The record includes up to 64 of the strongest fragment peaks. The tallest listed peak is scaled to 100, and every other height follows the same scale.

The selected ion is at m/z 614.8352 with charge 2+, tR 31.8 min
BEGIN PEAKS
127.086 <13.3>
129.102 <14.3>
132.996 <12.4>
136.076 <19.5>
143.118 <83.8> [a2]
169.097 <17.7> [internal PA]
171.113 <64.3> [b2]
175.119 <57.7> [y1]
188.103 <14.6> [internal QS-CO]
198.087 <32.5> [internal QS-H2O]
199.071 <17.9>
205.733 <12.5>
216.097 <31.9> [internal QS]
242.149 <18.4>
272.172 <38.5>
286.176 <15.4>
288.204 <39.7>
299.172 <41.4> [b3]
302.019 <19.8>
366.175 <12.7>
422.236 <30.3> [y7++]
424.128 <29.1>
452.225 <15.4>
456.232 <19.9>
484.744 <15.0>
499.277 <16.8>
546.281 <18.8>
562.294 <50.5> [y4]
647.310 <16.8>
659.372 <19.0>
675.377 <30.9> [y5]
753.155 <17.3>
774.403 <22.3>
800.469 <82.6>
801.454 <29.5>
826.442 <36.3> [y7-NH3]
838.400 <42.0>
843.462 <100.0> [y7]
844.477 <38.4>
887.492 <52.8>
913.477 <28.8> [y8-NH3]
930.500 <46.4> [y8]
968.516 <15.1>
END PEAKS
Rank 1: AVQSPAISK[+43.0058]ER
Probability: 90%
Next best: none found
Molecular formula: C51H89N17O18
Calculated monoisotopic mass: 1227.6571 Da
Share of listed intensity explained: 49%
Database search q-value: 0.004
Protein: DNA-directed RNA polymerase subunit beta (PTSG_02289, F2U1S2)
Protein's organism: Salpingoeca rosetta
Order not shown by the fragments: A1-V2, P5-A6, S8-E10

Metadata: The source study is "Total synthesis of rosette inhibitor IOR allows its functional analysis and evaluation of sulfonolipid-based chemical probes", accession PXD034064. Protein digestion was performed with trypsin.